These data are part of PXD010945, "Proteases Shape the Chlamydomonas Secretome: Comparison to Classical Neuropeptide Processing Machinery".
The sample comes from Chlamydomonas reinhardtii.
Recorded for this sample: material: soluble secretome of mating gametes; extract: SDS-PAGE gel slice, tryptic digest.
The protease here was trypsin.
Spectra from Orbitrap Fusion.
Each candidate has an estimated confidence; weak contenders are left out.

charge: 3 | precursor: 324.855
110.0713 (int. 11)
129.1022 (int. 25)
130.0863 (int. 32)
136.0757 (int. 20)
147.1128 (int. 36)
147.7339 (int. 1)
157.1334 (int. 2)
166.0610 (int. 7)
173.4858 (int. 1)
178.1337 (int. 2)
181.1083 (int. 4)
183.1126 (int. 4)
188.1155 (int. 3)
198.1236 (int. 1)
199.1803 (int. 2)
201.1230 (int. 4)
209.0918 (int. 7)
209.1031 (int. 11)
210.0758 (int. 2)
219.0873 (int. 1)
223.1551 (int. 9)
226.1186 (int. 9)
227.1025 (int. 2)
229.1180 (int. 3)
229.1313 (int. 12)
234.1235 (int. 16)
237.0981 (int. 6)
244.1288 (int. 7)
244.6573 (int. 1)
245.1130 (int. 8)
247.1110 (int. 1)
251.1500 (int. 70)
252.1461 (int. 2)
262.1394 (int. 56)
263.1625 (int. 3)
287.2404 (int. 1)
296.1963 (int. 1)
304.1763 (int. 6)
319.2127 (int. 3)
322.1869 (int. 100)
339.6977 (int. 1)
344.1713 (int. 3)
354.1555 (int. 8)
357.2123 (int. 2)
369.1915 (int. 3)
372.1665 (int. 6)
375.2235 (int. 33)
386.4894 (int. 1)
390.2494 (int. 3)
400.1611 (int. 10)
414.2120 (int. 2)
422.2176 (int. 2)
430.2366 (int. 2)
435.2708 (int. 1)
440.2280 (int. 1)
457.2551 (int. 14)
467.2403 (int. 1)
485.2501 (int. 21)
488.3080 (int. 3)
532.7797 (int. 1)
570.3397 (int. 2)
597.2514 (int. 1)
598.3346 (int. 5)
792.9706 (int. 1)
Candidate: LHAYLLDK
Match probability: 0.99
Could also be: none
Mods: none
Elemental formula: C46H73N11O12
Calculated mass: 971.5440 Da
Species: Chlamydomonas reinhardtii
Order not shown by the fragments: none
Ion assignments:
- 147.1128: y1 +K
- 262.1394: y2 +D
- 375.2235: y3 +L
- 188.1155: y3^2
- 488.3080: y4 +L
- 244.6573: y4^2
- 430.2366: y7^2 +HAY
- 251.1500: b2 +LH
- 322.1869: b3 +A
- 485.2501: b4 +Y
- 598.3346: b5 +L
- 129.1022: y1-H2O
- 130.0863: y1-NH3
- 244.1288: y2-H2O
- 245.1130: y2-NH3
- 357.2123: y3-H2O
- 304.1763: b3-H2O
- 467.2403: b4-H2O
- 234.1235: b4-H2O^2
- 223.1551: a2
- 457.2551: a4
- 570.3397: a5
- 181.1083: int(HA-CO)
- 201.1230: int(LD-CO)
- 209.1031: int(HA)
- 229.1180: int(LD)
- 372.1665: int(HAY)
- 110.0713: imm H
- 136.0757: imm Y